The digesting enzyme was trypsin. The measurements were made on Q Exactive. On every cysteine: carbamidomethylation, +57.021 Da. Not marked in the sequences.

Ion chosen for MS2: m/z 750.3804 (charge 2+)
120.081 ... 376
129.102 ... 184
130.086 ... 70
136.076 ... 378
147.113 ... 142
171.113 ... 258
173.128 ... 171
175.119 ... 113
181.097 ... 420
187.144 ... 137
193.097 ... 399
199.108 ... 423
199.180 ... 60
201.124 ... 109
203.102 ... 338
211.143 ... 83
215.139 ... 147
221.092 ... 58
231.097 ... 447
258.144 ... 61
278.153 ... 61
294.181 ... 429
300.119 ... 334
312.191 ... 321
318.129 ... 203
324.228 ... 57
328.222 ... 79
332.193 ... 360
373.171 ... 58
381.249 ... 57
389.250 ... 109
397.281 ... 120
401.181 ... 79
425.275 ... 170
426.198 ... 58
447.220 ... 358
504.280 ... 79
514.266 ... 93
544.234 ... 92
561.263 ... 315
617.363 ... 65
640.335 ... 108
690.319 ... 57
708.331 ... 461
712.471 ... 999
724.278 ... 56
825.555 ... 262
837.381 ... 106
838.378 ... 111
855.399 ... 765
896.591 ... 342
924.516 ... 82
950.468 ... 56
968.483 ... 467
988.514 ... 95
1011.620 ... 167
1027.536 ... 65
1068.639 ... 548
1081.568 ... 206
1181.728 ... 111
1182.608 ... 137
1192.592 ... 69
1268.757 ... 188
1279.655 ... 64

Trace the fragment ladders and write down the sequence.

The precursor ion (m/z 750.3804, charge 2+) has a neutral mass of 1498.746 Da.

y series, reading in from the C-terminus, initial value water plus a proton (19.018):
y1 147.113: +128.095 = K
y3 332.193: +185.080 = tentatively A + N, or G + Q, order unknown
y4 447.220: +115.027 = maybe D
y5 561.263: +114.043 = N
y6 708.331: +147.068 = F
y7 855.399: +147.068 = F
y8 968.483: +113.084 = L/I
y9 1081.568: +113.085 = L/I
y10 1182.608: +101.040 = T
Beyond the last y ion, up to the whole peptide (MH+): 317.15 = an unresolved gap

Reading, N- to C-terminus: (317.15 Da)TLLFFN(115.027 Da)(185.080 Da)K (unresolved stretches are given as masses). Leu and Ile weigh the same, so both are written L.

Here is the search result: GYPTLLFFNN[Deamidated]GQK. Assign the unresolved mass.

GYP accounts for the 317.15 gap (calc. 317.138).
N[Deamidated] accounts for the 115.027 gap (calc. 115.027).
GQ accounts for the 185.080 gap (calc. 185.080).
The whole peptide comes to 1498.746 Da, against 1498.746 measured.

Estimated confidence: 0.99
Fragment matches: {"147.113": "y1", "332.193": "y3", "447.220": "y4", "561.263": "y5", "708.331": "y6", "855.399": "y7", "968.483": "y8", "1081.568": "y9", "1182.608": "y10", "640.335": "y11++", "221.092": "b2", "129.102": "y1-H2O", "130.086": "y1-NH3", "258.144": "y2-NH3", "544.234": "y5-NH3", "838.378": "y7-NH3", "401.181": "b4-H2O", "514.266": "b5-H2O", "193.097": "a2", "294.181": "int. PTL-H2O", "312.191": "int. PTL", "328.222": "int. TLL", "425.275": "int. PTLL", "120.081": "imm. F", "136.076": "imm. Y"}